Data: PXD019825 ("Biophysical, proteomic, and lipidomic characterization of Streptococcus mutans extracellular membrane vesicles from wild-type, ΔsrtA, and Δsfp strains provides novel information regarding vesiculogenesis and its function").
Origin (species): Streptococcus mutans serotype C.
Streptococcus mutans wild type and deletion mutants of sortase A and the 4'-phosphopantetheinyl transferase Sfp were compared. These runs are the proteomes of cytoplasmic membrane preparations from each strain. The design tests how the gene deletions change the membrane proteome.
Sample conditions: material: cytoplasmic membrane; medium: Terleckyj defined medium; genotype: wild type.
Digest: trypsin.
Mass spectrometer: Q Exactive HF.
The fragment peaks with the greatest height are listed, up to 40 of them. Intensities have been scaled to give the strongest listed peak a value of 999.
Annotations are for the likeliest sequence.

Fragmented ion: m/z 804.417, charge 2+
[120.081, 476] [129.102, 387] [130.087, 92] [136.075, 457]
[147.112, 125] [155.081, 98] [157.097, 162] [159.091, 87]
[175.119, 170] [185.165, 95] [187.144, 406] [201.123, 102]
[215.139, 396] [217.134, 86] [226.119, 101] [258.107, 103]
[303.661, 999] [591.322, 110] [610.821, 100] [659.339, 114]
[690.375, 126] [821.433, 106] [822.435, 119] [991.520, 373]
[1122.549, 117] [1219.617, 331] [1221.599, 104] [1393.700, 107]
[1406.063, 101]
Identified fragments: 187.144 [a2]; 215.139 [b2]; 129.102 [y1-H2O]; 991.520 [y9]; 1219.617 [y11]; 690.375 [y6]; 147.112 [y1]; 591.322 [y5]; 1393.700 [y13]; 821.433 [y7]; 130.087 [y1-NH3]
Likeliest peptide: ITSSPMGLMVMEALK
Assignment confidence: 99%
Mods: none
Formula: C69H122N16O21S3
Explained intensity: 42%
Cleavages seen: 7 of 14
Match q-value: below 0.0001
From protein: DegV family protein (IGS65_003665, A0AAX1K4C3)
Position in protein: 119-133
Protein's organism: Streptococcus mutans
Measured neutral mass: 1606.819 Da